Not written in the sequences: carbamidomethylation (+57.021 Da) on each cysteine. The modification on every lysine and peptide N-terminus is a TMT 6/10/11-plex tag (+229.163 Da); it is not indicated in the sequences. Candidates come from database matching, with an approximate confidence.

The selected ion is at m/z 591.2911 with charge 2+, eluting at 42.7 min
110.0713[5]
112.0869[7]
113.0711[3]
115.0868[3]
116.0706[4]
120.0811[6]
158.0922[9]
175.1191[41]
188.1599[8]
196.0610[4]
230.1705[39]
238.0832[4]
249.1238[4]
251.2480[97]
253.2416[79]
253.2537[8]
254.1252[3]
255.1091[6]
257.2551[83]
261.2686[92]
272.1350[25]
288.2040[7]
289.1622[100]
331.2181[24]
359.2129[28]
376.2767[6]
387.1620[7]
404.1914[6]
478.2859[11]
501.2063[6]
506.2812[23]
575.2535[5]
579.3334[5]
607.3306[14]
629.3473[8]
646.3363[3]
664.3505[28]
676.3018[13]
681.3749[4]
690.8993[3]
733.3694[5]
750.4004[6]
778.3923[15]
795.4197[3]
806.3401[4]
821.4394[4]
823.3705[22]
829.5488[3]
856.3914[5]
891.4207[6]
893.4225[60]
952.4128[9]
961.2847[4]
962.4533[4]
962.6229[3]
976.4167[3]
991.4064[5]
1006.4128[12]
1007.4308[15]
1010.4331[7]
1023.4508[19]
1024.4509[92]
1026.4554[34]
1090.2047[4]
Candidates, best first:
* EFTGNDNR | 99%
Modified residues: only the fixed ones
Share of listed intensity explained: 43%
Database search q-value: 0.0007
Protein's organism: Mytilus galloprovincialis
Neutral mass: 1180.568 Da
Residues whose order the peaks leave open: none
Peak identities: 112.09 is immonium R-NH3, 120.08 is immonium F, 158.09 is y1-NH3, 175.12 is y1, 230.17 is intact tag, 272.14 is y2-NH3, 289.16 is y2, 331.22 is a1, 359.21 is b1, 387.16 is y3-NH3, 404.19 is y3, 478.29 is a2, 501.21 is y4-NH3, 506.28 is b2, 575.25 is y5, 579.33 is a3, 607.33 is b3, 646.34 is b4-H2O, 664.35 is b4, 676.30 is y6, 750.40 is a5, 778.39 is b5, 806.34 is y7-NH3, 823.37 is y7, 893.42 is b6

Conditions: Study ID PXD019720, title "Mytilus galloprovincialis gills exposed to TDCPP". Species of origin: Mytilus galloprovincialis. The sample: run type: fraction series; material: gills; mixed conditions: control, solvent control (acetone) and TDCPP 10 µg/L at 7 and 28 days; extract: high pH reversed-phase peptide fraction; fraction: fraction 1. Protease for the digest: trypsin. These spectra were measured on LTQ Orbitrap Elite.